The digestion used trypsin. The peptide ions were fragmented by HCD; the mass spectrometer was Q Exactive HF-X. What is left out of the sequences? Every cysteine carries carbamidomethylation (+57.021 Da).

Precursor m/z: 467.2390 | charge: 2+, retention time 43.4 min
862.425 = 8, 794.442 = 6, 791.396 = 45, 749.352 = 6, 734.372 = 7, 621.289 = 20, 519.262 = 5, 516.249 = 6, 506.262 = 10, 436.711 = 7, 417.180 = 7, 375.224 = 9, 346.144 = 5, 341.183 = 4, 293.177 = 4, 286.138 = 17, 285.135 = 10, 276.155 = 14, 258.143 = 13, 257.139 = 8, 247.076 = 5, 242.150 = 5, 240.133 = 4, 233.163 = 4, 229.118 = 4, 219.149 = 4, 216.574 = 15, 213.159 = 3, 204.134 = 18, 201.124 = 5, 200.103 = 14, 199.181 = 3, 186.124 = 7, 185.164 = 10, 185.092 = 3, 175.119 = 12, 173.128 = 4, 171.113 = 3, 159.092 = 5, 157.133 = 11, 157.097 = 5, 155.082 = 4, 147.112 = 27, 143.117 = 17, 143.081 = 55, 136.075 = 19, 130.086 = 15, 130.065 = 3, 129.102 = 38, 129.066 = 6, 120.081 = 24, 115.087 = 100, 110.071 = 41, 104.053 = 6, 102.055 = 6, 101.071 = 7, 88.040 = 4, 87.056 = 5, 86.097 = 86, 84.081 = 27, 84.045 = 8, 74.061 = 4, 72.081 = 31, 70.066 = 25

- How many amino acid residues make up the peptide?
  Number of residues: 9.

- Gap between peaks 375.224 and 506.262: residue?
  The match is methionine (M): gap 131.038, residue mass 131.040.

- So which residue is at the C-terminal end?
  Lysine (K)

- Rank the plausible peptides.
  - AAGLDMVEK: high, 99%

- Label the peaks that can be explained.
  immonium V 72.08 | immonium E-18 84.05 | immonium K-17 84.08 | immonium L/I 86.10 | immonium D 88.04 | internal-AG-28 101.07 | immonium E 102.06 | immonium M 104.05 | a(2) 115.09 | internal-AG 129.07 | y(1)-18 129.10 | y(1)-17 130.09 | b(2) 143.08 | internal-GL-28 143.12 | y(1) 147.11 | internal-GL 171.11 | b(3) 200.10 | internal-LD-28 201.12 | internal-LD 229.12 | internal-AGL 242.15 | internal-DM 247.08 | y(2)-18 258.14 | y(2) 276.16 | internal-GLD 286.14 | internal-DMV 346.14 | y(3) 375.22 | internal-GLDM 417.18 | y(4) 506.26 | y(5) 621.29 | y(6) 734.37 | y(7) 791.40 | y(8) 862.43

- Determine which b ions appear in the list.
  b2 and b3.